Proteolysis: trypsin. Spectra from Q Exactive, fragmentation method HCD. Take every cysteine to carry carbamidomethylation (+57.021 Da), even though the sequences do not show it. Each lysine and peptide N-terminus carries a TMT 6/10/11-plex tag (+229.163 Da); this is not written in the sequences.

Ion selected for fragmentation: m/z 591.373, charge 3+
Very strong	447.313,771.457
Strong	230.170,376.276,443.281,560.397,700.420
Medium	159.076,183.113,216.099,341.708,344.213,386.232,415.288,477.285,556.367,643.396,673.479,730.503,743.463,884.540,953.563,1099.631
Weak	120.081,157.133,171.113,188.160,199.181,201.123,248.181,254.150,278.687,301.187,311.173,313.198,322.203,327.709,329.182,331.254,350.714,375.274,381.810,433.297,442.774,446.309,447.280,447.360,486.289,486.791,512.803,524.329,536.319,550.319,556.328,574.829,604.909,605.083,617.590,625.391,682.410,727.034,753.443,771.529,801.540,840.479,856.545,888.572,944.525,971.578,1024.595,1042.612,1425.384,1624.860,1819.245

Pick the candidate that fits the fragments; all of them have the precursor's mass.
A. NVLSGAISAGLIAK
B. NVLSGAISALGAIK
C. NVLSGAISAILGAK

A, namely NVLSGAISAGLIAK. b and y ions that find a matching peak: 17 for A, 14 for B and 14 for C.

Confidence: 99%
Fragment annotation:
y1	376.276
y2	447.313
y3	560.397
y4	673.479
y5	730.503
y6	801.540
y7	888.572
b1	344.213
b2	443.281
b3	556.367
b4	643.396
b5	700.420
b6	771.457
b7	884.540
b8	971.578
b9	1042.612
b10	1099.631
b4-H2O	625.391
b5-H2O	682.410
b6-H2O	753.443
b8-H2O	953.563
b9-H2O	1024.595
a2	415.288
a6	743.463
a7	856.545
int. SA	159.076
int. GL	171.113
int. LS-H2O	183.113
int. LS	201.123
int. SGA	216.099
int. LSGA	329.182
intact tag	230.170